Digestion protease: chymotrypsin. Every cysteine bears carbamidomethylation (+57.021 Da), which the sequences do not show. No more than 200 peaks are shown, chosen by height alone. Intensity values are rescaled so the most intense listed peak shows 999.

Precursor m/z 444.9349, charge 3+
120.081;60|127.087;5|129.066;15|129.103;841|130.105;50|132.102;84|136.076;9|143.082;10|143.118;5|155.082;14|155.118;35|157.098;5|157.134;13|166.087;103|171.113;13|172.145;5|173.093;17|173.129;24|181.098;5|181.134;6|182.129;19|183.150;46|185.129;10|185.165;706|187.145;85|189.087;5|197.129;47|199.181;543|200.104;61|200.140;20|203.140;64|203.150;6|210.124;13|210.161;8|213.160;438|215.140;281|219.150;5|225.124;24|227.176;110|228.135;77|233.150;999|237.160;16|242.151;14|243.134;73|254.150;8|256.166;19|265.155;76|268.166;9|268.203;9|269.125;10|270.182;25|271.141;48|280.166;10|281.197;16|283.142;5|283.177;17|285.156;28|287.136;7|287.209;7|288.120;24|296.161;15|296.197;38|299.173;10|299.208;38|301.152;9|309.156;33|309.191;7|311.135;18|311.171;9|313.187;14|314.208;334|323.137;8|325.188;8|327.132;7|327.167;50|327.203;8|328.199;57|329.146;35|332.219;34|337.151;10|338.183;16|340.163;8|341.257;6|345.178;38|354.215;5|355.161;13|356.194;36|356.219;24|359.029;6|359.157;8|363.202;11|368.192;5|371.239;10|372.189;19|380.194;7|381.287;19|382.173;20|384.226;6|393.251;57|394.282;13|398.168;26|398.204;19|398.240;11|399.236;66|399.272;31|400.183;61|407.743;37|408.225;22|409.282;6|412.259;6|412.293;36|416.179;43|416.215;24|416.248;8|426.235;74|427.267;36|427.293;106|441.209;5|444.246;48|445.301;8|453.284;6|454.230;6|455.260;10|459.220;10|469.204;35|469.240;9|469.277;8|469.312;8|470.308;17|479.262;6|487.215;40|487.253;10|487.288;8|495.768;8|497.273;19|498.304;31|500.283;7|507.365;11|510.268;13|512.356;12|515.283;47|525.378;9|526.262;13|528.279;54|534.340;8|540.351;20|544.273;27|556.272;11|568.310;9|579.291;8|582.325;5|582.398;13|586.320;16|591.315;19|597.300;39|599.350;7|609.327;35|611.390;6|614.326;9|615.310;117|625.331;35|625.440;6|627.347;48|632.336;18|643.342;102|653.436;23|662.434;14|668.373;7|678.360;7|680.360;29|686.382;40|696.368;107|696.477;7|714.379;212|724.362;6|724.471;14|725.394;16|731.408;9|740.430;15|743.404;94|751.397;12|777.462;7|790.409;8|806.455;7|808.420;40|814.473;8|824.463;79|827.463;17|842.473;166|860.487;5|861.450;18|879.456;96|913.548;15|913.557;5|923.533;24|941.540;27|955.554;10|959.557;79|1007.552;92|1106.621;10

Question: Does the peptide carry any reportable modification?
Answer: No modifications to list.

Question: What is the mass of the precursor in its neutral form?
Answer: 1331.783 Da. Working: subtract the proton mass 1.00728 from the m/z, then multiply by 3.

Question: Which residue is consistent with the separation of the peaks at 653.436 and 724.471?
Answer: The gap amounts to 71.035; the matching residue is alanine (A) at residue mass 71.037.

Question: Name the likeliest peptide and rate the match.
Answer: LIVKAGAAESKVF
Estimated probability: 99%
Lower-ranked matches: none close

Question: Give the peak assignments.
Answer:
| m/z | ion |
|---|---|
| 120.081 | imm F |
| 166.087 | y1 |
| 197.129 | y3(2+) |
| 199.181 | a2 |
| 227.176 | b2 |
| 265.155 | y2 |
| 296.161 | y5-H2O(2+) |
| 393.251 | y3 |
| 427.267 | b9(2+) |
| 495.768 | y10-NH3(2+) |
| 507.365 | b5-H2O |
| 525.378 | b5 |
| 582.398 | b6 |
| 591.315 | y5-H2O |
| 609.327 | y5 |
| 625.440 | a7 |
| 653.436 | b7 |
| 680.360 | y6 |
| 696.477 | a8 |
| 724.471 | b8 |
| 751.397 | y7 |
| 790.409 | y8-H2O |
| 808.420 | y8 |
| 861.450 | y9-H2O |
| 879.456 | y9 |
| 1007.552 | y10 |
| 1106.621 | y11 |

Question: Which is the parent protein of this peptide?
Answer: 14-3-3-like protein 1 (par-5, P41932), residues 107 to 119.

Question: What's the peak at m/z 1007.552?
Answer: The peak at m/z 1007.552 comes from y10, that is, the last 10 residues (KAGAAESKVF), charge 1+.

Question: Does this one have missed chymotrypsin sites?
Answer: The enzyme failed to cut after L1, giving a count of 1.

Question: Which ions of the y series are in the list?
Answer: y1, y2, y3, y5, y6, y7, y8, y9, y10 and y11.